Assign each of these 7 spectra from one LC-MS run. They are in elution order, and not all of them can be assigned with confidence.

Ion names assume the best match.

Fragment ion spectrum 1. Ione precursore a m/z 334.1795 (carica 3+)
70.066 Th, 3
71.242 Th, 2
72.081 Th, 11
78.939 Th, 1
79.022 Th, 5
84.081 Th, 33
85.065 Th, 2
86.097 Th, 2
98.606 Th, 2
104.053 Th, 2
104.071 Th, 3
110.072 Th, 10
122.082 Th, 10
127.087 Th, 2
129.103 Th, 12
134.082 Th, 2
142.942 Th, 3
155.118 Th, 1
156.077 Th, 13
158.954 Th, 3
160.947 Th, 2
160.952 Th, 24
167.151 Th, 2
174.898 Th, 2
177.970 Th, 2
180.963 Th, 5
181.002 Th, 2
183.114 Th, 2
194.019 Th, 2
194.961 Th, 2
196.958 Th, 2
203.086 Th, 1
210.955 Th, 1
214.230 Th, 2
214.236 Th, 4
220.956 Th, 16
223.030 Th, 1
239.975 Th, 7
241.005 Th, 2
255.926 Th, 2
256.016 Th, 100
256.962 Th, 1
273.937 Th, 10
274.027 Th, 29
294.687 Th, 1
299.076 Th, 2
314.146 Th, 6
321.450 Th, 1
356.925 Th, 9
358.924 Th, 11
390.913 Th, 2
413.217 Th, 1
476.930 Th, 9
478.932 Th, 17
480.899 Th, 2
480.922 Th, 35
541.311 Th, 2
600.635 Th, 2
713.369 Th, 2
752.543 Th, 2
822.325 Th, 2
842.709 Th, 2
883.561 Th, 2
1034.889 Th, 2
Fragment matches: 156.077 (y1 +H), 314.146 (y3 +AS), 413.217 (y4 +V), 541.311 (y5 +K), 183.114 (b2-17), 72.081 (imm V), 84.081 (imm K-17), 104.053 (imm M), 110.072 (imm H)
Proposed peptide: KAMEKVASH
Conf.: good
Alternatives: none
PTMs: none
Calculated monoisotopic mass: 999.5172 Da
Precursor error: -0.5 ppm
Intensity explained: 18%

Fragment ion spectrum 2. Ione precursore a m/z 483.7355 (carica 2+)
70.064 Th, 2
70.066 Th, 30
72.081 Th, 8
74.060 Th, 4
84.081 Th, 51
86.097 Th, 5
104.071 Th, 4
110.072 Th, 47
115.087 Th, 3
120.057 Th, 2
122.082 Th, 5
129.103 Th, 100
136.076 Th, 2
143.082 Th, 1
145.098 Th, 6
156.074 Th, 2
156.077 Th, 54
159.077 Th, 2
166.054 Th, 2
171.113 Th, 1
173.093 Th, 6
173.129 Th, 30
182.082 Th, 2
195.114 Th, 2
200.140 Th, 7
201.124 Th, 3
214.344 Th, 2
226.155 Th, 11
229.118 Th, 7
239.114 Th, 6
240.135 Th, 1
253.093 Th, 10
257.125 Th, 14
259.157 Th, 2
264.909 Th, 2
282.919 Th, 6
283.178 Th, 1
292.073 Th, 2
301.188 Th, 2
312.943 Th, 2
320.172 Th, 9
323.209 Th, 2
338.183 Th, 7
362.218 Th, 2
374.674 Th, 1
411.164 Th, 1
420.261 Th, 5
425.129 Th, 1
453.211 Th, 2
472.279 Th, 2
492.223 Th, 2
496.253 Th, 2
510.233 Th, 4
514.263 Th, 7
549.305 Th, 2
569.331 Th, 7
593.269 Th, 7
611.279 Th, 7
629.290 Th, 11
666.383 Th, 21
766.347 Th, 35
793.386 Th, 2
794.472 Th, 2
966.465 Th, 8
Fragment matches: 156.077 (y1 +H), 257.125 (y2 +T), 514.263 (y5 +GTV), 629.290 (y6 +D), 766.347 (y7 +H), 201.124 (b2 +SI), 338.183 (b3 +H), 453.211 (b4 +D), 510.233 (b5 +G), 611.279 (b6 +T), 239.114 (y2-18), 496.253 (y5-18), 374.674 (y7-18^2+), 320.172 (b3-18), 492.223 (b5-18), 593.269 (b6-18), 793.386 (b8-18), 173.129 (a2), 966.465 (precursor), 159.077 (int. GT), 253.093 (int. HD), 411.164 (int. HDGT), 72.081 (imm V), 74.060 (imm T), 86.097 (imm L/I), 110.072 (imm H)
Proposed peptide: SIHDGTVTH
Conf.: firm
Alternatives: none
PTMs: none
Calculated monoisotopic mass: 965.4567 Da
Precursor error: -0.2 ppm
Intensity explained: 48%

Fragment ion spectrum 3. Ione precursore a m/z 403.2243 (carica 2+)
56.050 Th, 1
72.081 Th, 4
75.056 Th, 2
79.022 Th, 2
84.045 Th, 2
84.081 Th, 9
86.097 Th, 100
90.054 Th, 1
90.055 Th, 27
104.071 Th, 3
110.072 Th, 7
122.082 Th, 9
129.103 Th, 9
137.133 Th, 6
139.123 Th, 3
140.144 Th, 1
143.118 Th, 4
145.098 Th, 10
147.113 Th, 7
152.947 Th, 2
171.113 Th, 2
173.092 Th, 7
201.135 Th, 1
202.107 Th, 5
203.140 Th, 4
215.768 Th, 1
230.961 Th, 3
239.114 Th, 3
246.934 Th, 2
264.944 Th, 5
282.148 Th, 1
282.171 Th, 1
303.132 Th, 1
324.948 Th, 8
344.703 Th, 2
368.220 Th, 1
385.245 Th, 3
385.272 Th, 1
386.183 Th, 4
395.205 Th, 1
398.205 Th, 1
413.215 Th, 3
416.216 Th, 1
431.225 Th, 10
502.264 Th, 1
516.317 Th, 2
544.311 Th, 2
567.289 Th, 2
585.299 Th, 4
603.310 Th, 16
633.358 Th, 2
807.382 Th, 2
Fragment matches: 90.055 (y1 +A), 203.140 (y2 +I), 633.358 (y7), 173.092 (b2 +TA), 603.310 (b7), 585.299 (b7-18), 145.098 (a2), 143.118 (int. GI-28), 171.113 (int. GI), 303.132 (int. SGTG), 84.081 (imm K-17), 86.097 (imm L/I)
Proposed peptide: TAKSGTGIA
Conf.: fair
Alternatives: KSNTTALA (speculative)
The evidence is split between these peptides.

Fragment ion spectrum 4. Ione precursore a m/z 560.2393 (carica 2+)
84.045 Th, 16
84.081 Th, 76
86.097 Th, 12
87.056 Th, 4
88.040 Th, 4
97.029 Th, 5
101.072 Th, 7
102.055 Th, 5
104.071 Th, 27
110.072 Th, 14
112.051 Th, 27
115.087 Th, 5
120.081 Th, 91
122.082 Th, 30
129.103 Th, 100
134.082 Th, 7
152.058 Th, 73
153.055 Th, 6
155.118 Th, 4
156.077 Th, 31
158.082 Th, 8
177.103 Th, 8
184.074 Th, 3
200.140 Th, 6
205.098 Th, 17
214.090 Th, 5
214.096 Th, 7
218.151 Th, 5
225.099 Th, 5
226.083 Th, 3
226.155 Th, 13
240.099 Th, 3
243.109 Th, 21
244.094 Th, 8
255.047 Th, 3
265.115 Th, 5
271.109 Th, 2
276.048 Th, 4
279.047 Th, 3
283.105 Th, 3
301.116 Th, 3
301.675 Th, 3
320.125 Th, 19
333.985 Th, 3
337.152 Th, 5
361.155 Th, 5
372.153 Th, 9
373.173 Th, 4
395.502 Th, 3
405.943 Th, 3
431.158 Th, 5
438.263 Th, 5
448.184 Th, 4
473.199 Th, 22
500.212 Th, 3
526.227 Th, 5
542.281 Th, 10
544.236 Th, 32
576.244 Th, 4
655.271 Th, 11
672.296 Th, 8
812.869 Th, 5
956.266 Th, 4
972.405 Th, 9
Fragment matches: 156.077 (y1 +H), 243.109 (y2 +S), 372.153 (y3 +E), 473.199 (y4 +T), 544.236 (y5 +A), 672.296 (y6 +Q), 972.405 (y9 +GDQ), 205.098 (b2 +FG), 320.125 (b3 +D), 448.184 (b4 +Q), 576.244 (b5 +Q), 225.099 (y2-18), 526.227 (y5-18), 655.271 (y6-17), 431.158 (b4-17), 177.103 (a2), 301.116 (int. GDQ), 84.045 (imm E-18), 88.040 (imm D), 101.072 (imm Q), 102.055 (imm E), 110.072 (imm H), 120.081 (imm F)
Proposed peptide: FGDQQATESH
Conf.: firm
Alternatives: none
PTMs: none
Calculated monoisotopic mass: 1118.4629 Da
Precursor error: +1.1 ppm
Intensity explained: 41%

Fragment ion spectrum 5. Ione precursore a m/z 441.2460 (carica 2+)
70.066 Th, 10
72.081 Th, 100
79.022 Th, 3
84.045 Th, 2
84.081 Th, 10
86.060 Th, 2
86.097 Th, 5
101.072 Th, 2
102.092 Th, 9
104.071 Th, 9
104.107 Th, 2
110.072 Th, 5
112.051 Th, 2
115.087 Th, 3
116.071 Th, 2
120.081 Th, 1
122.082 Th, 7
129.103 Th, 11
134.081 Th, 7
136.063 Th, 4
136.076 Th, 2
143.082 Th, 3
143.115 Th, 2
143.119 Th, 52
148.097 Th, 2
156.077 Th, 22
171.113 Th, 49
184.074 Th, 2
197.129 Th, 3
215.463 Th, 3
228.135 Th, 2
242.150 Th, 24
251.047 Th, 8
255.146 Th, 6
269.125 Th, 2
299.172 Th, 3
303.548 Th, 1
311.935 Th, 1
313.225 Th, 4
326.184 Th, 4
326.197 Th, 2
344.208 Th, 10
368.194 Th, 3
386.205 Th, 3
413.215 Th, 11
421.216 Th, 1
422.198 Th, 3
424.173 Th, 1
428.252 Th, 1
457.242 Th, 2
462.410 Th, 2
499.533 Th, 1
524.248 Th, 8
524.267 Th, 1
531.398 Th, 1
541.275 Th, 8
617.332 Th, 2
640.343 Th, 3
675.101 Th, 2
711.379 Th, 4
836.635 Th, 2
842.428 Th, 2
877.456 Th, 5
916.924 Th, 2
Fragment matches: 156.077 (y1 +H), 255.146 (y2 +V), 326.184 (y3 +A), 413.215 (y4 +S), 541.275 (y5 +Q), 640.343 (y6 +V), 711.379 (y7 +A), 171.113 (b2 +VA), 242.150 (b3 +A), 524.248 (y5-17), 143.119 (a2), 115.087 (int. AA-28), 143.082 (int. AA), 228.135 (int. VQ), 299.172 (int. AVQ), 386.205 (int. AVQS), 72.081 (imm V), 84.045 (imm Q-17), 101.072 (imm Q), 110.072 (imm H)
Proposed peptide: VAAVQSAVH
Conf.: firm
Alternatives: none
PTMs: none
Calculated monoisotopic mass: 880.4767 Da
Precursor error: +0.9 ppm
Intensity explained: 66%

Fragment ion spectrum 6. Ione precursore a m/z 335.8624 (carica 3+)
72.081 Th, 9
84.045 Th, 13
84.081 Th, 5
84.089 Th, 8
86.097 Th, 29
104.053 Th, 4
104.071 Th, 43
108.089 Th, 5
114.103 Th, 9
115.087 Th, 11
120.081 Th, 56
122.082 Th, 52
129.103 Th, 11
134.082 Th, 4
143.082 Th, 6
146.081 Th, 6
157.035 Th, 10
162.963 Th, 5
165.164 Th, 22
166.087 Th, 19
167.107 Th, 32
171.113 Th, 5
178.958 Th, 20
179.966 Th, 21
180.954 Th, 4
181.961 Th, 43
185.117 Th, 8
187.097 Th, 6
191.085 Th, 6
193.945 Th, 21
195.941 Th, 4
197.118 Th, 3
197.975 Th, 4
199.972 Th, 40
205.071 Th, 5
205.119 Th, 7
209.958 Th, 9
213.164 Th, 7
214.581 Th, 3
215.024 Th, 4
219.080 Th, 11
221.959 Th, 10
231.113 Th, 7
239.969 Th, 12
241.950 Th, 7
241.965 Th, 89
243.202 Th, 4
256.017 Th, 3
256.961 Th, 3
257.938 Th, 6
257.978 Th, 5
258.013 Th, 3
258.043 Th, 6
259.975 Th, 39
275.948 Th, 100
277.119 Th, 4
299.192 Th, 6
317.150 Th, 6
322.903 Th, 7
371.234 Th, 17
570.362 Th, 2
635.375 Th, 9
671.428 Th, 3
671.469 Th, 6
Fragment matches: 166.087 (y1 +F), 143.082 (b2 +AA), 277.119 (y2-17), 115.087 (a2), 84.045 (imm E-18), 84.081 (imm K-17), 86.097 (imm L/I), 120.081 (imm F)
Proposed peptide: AAKEKALQF
Conf.: speculative
Alternatives: none

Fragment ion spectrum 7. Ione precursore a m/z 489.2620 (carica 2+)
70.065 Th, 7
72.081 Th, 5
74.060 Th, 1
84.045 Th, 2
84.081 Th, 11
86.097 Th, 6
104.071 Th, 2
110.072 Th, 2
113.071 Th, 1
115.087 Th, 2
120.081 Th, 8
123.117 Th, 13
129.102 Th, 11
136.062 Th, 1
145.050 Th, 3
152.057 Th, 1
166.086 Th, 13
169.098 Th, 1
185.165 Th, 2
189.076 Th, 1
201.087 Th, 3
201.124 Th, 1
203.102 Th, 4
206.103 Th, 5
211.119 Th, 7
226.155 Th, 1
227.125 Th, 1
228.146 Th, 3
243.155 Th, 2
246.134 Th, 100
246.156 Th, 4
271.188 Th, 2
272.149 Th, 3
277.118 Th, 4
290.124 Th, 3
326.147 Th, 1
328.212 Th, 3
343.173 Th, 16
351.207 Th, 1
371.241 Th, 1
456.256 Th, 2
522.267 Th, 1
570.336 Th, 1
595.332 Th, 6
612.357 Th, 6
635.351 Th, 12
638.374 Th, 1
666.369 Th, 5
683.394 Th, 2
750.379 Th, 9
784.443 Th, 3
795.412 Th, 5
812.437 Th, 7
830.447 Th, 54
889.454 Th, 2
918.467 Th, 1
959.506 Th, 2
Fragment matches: 166.086 (y1 +F), 522.267 (y4 +RAE), 635.351 (y5 +L), 750.379 (y6 +D), 228.146 (b2 +AR), 343.173 (b3 +D), 456.256 (b4 +L), 612.357 (b5 +R), 683.394 (b6 +A), 812.437 (b7 +E), 277.118 (y2-18), 889.454 (y7-17), 211.119 (b2-17), 326.147 (b3-17), 595.332 (b5-17), 666.369 (b6-17), 795.412 (b7-17), 784.443 (a7), 84.045 (imm E-18), 86.097 (imm L/I), 120.081 (imm F)
Proposed peptide: ARDLRAEF
Conf.: firm
Alternatives: none
PTMs: none
Calculated monoisotopic mass: 976.5090 Da
Precursor error: +0.4 ppm
Intensity explained: 31%

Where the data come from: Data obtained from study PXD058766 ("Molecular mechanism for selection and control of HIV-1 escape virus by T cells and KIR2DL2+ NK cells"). Species listed for the study: Homo sapiens and Human immunodeficiency virus 1. Recorded for this sample: strain: CD4.221-C*12:02; material: B lymphoblastoid cells; treatment: HIV-1 NL4-3 PolV472A infection; genotype: virus Pol V472A mutant; time: 3 days post infection; extract: HLA class I peptides (W6/32 immunoprecipitation); fraction: odd fraction pool. Proteolytic digestion was not part of the sample preparation. Acquisition was done on Q Exactive HF.